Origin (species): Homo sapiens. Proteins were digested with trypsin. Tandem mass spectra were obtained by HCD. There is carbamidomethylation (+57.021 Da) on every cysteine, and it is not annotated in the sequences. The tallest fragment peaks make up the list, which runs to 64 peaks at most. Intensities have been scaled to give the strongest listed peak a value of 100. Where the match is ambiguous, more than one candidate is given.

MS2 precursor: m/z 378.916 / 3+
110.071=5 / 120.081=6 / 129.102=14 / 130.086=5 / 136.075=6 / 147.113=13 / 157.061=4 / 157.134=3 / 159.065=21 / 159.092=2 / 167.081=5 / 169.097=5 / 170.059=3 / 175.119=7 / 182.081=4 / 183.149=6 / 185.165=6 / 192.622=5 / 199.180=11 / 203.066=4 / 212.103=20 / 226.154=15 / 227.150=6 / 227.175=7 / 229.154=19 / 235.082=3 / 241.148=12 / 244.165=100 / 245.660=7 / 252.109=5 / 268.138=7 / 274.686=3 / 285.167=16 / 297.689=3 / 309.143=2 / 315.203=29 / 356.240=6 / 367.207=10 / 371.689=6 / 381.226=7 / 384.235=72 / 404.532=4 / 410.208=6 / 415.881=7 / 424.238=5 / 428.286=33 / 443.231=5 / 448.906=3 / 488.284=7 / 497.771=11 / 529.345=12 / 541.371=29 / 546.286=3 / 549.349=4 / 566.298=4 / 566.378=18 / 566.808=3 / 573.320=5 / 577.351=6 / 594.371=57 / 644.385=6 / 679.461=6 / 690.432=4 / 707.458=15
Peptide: QRVPLLLAPK [high]
Monoisotopic mass: 1133.7285 Da
Protein match: Leucine-rich repeats and immunoglobulin-like domains protein 1 (LRIG1, Q96JA1)
Species: Homo sapiens
Measured neutral mass: 1133.726 Da
Order not shown by the fragments: Q1-R2
Peak labels:
m/z 129.102: y1-H2O
m/z 130.086: y1-NH3
m/z 147.113: y1
m/z 169.097: AP internal
m/z 192.622: b3 2+
m/z 199.180: LL-CO internal
m/z 226.154: y2-H2O
m/z 227.175: LL internal
m/z 241.148: b4 2+
m/z 244.165: y2
m/z 268.138: b2-NH3
m/z 285.167: b2
m/z 297.689: b5 2+
m/z 315.203: y3
m/z 356.240: a3
m/z 367.207: b3-NH3
m/z 384.235: b3
m/z 428.286: y4
m/z 541.371: y5
m/z 566.378: a5
m/z 577.351: b5-NH3
m/z 594.371: b5
m/z 679.461: a6
m/z 690.432: b6-NH3
m/z 707.458: b6